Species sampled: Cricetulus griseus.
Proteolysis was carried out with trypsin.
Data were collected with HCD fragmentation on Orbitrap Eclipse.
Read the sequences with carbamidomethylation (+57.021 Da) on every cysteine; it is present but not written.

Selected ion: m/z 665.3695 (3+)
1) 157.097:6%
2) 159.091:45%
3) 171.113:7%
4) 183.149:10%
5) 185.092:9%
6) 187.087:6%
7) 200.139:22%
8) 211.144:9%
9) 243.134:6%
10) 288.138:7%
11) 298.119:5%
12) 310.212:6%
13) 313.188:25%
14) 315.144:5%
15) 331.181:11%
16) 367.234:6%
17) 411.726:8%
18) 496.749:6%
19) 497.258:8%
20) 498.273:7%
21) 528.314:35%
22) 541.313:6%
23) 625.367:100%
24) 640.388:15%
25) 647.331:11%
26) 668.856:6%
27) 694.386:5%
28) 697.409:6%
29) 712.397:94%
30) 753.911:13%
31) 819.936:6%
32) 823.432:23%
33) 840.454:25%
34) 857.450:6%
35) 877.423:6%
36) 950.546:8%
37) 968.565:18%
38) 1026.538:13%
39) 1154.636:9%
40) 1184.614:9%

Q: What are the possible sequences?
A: AKMPIVGLGTWQSPPGQVK [99%]

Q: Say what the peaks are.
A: 157.10 int. VG, 159.09 W immonium, 171.11 int. GL, 183.15 int. PI-CO, 185.09 int. SP, 200.14 b2+, 211.14 int. PI, 310.21 int. PIV, 313.19 y6++, 315.14 int. WQ, 331.18 b3+, 367.23 int. PIVG, 411.73 y8-H2O++, 528.31 y5+, 541.31 b5+, 625.37 y6+, 640.39 b6+, 668.86 y13-H2O++, 694.39 y7-H2O+, 697.41 b7+, 712.40 y7+, 823.43 y8-NH3+, 840.45 y8+, 950.55 b10-H2O+, 968.57 b10+, 1026.54 y9+, 1154.64 b11+, 1184.61 y11+

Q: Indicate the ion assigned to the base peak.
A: The peak at m/z 625.367 is the ion y6+, which here means the last 6 residues (PPGQVK), charge 1+.

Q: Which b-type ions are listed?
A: b2, b3, b5, b6, b7, b10 and b11.